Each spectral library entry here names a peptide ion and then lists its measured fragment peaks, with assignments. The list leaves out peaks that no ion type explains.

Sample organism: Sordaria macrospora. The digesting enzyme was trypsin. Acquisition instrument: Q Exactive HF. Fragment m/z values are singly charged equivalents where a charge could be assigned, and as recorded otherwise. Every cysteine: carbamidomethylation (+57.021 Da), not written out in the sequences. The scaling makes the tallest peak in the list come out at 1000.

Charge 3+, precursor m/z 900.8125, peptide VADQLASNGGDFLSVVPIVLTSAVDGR
197.129,17 int(VP)
211.145,67 int(PI)
232.141,115 y2+
244.092,12 int(DQ)
286.140,16 b3+
310.213,83 int(VPI)
315.132,15 int(ADQ)
347.169,15 y3+
414.197,18 b4+
423.297,18 int(PIVL)
428.213,30 int(ADQL)
446.235,18 y4+
510.259,11 b5-NH3+
517.275,35 y5+
527.285,48 b5+
598.323,75 b6+
604.307,81 y6+
667.342,11 b7-H2O+
685.356,15 b7+
688.336,11 y7-NH3+
705.355,131 y7+
799.406,11 b8+
818.441,128 y8+
917.509,132 y9+
1011.439,25 b11-NH3+
1028.468,101 b11+
1109.647,11 y11-H2O+
1127.644,1000 y11+
1147.545,13 a12+
1158.517,39 b12-NH3+
1175.535,82 b12+
1226.718,74 y12+
1271.588,12 b13-NH3+
1288.610,19 b13+
1357.641,129 b14-H2O+
1412.809,36 y14+
1456.700,11 b15-H2O+
1457.689,16 b15-NH3+
Confidence in the match: 0.99

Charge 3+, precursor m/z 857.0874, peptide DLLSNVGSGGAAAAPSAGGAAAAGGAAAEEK
201.124,150 a2+
229.118,228 b2+
257.125,93 int(GGAA)
258.145,80 y2-H2O+
276.156,132 y2+
313.151,83 int(PSAG)
342.206,155 b3+
370.174,111 int(PSAGG)
387.188,162 y3-H2O+
405.197,169 y3+
441.212,288 int(PSAGGA)
476.235,251 y4+
529.263,80 y5-H2O+
547.274,205 y5+
618.311,111 y6+
625.323,139 b6-NH3+
642.348,405 b6+
675.332,233 y7+
732.354,998 y8+
786.399,76 b8+
803.392,784 y9+
874.428,662 y10+
945.466,515 y11+
971.476,220 b11+
1016.506,77 y12+
1042.517,137 b12+
1073.521,195 y13+
1095.538,112 b13-H2O+
1113.554,158 b13+
1130.543,469 y14+
1166.572,185 b14-H2O+
1184.594,290 b14+
1201.581,111 y15+
1367.656,100 y17-H2O+
1385.666,1000 y17+
Confidence in the match: 0.99

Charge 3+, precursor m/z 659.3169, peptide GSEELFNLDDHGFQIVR
175.120,394 y1+
256.094,288 b3-H2O+
403.147,113 b4+
719.423,561 y6+
856.482,563 y7+
971.511,352 y8+
1086.534,525 y9+
1199.621,464 y10+
1296.640,214 y11-NH3+
1313.662,641 y11+
1443.714,248 y12-NH3+
1460.732,1000 y12+
1573.817,364 y13+
1702.866,144 y14+
Confidence in the match: 0.99

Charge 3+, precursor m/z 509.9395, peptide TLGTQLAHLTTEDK
110.072,66 immonium H
129.103,79 y1-H2O+
130.087,68 y1-NH3+
131.082,27 int(GT-CO)
141.066,63 int(GT-H2O)
147.113,99 y1+
157.134,22 int(LA-CO)
159.077,37 int(GT)
185.129,18 int(LA)
187.145,1000 a2+
197.129,11 b2-H2O+
203.103,49 int(TT)
209.104,28 int(AH)
215.140,113 b2+
230.114,26 int(TQ)
231.099,25 int(TE)
244.130,19 y2-H2O+
251.152,23 int(HL)
262.140,149 y2+
269.125,95 int(GTQ-H2O)
287.136,82 int(GTQ)
322.187,30 int(LAH)
373.173,28 y3-H2O+
400.222,21 int(LGTQ)
492.233,42 y4+
569.301,21 y10-H2O++
593.278,103 y5+
706.362,102 y6+
825.409,12 y7-H2O+
843.423,196 y7+
914.461,162 y8+
1027.547,121 y9+
1138.582,79 y10-NH3+
1256.655,30 y11+
1295.661,104 y12-H2O+
1313.673,230 y12+
Confidence in the match: 0.99